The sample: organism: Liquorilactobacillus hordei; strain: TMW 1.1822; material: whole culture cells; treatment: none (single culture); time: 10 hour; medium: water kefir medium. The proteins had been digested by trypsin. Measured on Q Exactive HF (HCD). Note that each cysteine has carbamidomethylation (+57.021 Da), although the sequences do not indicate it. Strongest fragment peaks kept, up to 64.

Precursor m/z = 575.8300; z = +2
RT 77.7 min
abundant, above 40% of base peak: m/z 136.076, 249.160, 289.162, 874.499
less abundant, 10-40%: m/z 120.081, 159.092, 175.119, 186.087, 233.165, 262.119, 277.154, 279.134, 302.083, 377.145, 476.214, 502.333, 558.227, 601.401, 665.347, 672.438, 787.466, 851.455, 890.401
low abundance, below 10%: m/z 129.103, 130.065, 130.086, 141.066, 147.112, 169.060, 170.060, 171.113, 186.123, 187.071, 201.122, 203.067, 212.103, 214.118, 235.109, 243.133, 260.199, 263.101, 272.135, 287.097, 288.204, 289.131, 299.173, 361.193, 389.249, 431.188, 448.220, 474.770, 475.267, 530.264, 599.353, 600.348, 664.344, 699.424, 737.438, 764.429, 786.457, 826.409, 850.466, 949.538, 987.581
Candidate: YLSDAVITIR
How sure: 0.90
Elemental formula: C52H87N13O16
Mass error: +5.3 ppm
Share of listed intensity explained: 49%
Bonds covered: 9 of 9
Protein: Endonuclease MutS2 (mutS2, A0A3S6QP20)
Protein positions: 183-192
Observed mass: 1149.645 Da
Fragment ions: Y immonium 136.076, internal-AV 171.113, y1 175.119, internal-DA 187.071, internal-LS 201.122, internal-SD 203.067, a2 249.160, b2 277.154, y2 288.204, y3 389.249, y4 502.333, y5 601.401, y6 672.438, y7 787.466, y8 874.499, y9 987.581